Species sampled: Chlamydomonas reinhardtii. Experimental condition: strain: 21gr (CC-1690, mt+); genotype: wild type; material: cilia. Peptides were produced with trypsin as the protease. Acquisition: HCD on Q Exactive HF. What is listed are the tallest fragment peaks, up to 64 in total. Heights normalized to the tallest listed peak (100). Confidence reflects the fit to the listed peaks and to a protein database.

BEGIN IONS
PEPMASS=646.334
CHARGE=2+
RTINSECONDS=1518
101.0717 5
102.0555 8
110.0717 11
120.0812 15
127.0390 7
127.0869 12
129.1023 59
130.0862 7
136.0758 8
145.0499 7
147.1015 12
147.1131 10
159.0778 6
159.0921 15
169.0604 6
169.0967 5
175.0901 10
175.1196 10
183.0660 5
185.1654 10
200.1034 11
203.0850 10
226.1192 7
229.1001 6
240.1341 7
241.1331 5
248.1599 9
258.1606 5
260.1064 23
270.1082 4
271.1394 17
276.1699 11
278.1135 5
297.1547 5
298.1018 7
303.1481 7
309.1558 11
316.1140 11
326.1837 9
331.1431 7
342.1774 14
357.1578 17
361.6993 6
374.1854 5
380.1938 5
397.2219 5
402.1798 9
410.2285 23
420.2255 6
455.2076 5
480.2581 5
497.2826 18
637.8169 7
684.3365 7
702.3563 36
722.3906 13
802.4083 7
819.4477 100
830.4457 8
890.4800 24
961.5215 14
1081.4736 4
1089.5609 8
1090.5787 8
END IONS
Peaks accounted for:
- y7+, 819.4477
- y8+, 890.4800
- b3+, 260.1064
- y7++, 410.2285
- y4+, 497.2826
- internal GAAA, 271.1394
- y9+, 961.5215
- y6+, 722.3906
- internal GAA, 200.1034
- y1+, 175.1196
- b2+, 203.0850
- a2+, 175.0901
- b5+, 402.1798
- b4+, 331.1431
- precursor-NH3++, 637.8169
- internal AAP, 240.1341
- a4+, 303.1481
- internal PPQP, 420.2255
- y6++, 361.6993
- Imm-Q, 101.0717
- a5+, 374.1854
- b6-H2O+, 455.2076
- y4-NH3+, 480.2581
Plausible peptides:
- AMGAAAPPQPPQR (near certain)
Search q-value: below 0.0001
Protein: RING-type domain-containing protein (CHLRE_16g649150v5, A0A2K3CSP6)
Protein positions: 472-484
Taxon: Chlamydomonas reinhardtii
Residues whose order the peaks leave open: A1-M2, P8-Q9, P10-Q12